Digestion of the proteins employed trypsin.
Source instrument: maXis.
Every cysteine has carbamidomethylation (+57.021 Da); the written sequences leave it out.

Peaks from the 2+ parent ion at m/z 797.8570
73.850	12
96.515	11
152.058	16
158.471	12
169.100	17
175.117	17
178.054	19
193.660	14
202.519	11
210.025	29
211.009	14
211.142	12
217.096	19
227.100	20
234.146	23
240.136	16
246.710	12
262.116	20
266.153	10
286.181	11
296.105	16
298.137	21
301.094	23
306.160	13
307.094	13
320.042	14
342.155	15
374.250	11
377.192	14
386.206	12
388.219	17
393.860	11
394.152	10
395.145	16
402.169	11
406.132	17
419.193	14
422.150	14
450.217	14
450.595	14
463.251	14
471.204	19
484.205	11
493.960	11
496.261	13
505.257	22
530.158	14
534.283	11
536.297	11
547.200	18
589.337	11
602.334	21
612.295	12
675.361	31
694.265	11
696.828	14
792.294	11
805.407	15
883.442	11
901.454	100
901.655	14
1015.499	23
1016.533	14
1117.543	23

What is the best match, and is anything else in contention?
FNCGTNPEAVQAMR
Match probability: 0.99
Next best: none in contention

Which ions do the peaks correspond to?
y1+ 175.12 | y2+ 306.16 | y3+ 377.19 | y4+ 505.26 | y6+ 675.36 | y8+ 901.45 | y9+ 1015.50 | b2+ 262.12 | b3+ 422.15 | b6+ 694.27 | y8-H2O+ 883.44 | a3+ 394.15

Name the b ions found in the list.
b2, b3 and b6.

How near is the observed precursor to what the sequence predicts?
The expected m/z is 797.8587, making the error -2.1 ppm.

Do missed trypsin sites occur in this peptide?
Missed sites: 0.

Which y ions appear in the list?
y1, y2, y3, y4, y6, y8 and y9.